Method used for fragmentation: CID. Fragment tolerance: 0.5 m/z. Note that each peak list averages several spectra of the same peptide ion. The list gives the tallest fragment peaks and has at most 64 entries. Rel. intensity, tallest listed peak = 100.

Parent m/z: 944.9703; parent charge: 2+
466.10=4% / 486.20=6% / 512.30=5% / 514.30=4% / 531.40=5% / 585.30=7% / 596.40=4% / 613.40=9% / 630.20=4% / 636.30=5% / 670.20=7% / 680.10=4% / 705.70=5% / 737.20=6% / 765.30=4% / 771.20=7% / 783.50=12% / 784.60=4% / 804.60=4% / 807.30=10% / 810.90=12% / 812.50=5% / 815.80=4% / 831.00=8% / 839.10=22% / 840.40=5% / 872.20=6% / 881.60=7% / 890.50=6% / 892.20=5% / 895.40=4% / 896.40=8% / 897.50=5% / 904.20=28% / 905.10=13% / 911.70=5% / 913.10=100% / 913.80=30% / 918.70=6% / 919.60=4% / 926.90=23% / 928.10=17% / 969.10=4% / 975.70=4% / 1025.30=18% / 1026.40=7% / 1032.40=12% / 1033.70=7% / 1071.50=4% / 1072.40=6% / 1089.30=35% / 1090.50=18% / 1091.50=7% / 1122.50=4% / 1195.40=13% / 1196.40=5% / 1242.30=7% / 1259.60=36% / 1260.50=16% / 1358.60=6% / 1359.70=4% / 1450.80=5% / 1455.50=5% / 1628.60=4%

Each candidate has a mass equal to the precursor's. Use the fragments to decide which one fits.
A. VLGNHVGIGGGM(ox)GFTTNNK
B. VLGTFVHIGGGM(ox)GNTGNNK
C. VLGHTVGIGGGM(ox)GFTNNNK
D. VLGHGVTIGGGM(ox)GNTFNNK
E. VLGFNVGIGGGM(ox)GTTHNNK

Candidate E: VLGFNVGIGGGM(ox)GTTHNNK. Matching b and y ions: 6 for A, 6 for B, 6 for C, 6 for D and 17 for E.

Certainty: confident
Assigned peaks:
mz,ion
512.30,y4
514.30,b5-17
531.40,b5
613.40,y5 or b6-17
670.20,b7-17
771.20,y7
783.50,b8-17
784.60,b8-17 isotope
839.10,y17^2
840.40,b9-17
895.40,y18^2
896.40,b10-18
1032.40,y10
1071.50,y11-18
1072.40,y11-17
1089.30,y11
1090.50,y11 isotope
1259.60,y13
1260.50,y13 isotope
1358.60,y14
1628.60,b17